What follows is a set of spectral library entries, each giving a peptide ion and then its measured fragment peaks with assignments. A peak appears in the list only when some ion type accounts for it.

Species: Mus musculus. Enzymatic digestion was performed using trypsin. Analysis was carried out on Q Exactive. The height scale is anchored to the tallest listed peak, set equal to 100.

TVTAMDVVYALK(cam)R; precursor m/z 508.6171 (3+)
136.077 : 11 <imm(Y)>
145.098 : 17 <int TA-CO>
171.150 : 1 <int VV-CO>
173.094 : 19 <int TA>
173.130 : 100 <a(2)>
175.091 : 3 <int AM-CO>
175.120 : 13 <y(1)>
187.109 : 3 <int DV-CO>
199.145 : 2 <int VV>
201.125 : 20 <b(2)>
203.086 : 2 <int AM>
215.104 : 3 <int DV>
235.110 : 1 <int YA>
247.076 : 9 <int MD>
284.162 : 2 <b(3)-H2O>
302.174 : 2 <b(3)>
304.134 : 2 <int TAM>
314.174 : 2 <int DVV>
318.114 : 6 <int AMD>
334.178 : 1 <int VYA>
343.210 : 3 <y(2)-NH3>
346.145 : 6 <int MDV>
354.216 : 3 <y(5)^2>
355.199 : 2 <b(4)-H2O>
360.237 : 5 <y(2)>
403.749 : 2 <y(6)^2>
419.162 : 11 <int TAMD>
453.286 : 2 <y(7)^2>
456.296 : 2 <y(3)-NH3>
473.322 : 9 <y(3)>
510.800 : 1 <y(8)^2>
527.333 : 1 <y(4)-NH3>
544.360 : 20 <y(4)>
576.319 : 5 <y(9)^2>
601.268 : 2 <b(6)-H2O>
611.839 : 1 <y(10)^2>
662.361 : 6 <y(11)^2>
690.402 : 2 <y(5)-NH3>
700.336 : 3 <b(7)-H2O>
707.424 : 44 <y(5)>
806.493 : 30 <y(6)>
905.562 : 9 <y(7)>
1020.591 : 13 <y(8)>
1151.632 : 6 <y(9)>
Conf.: probable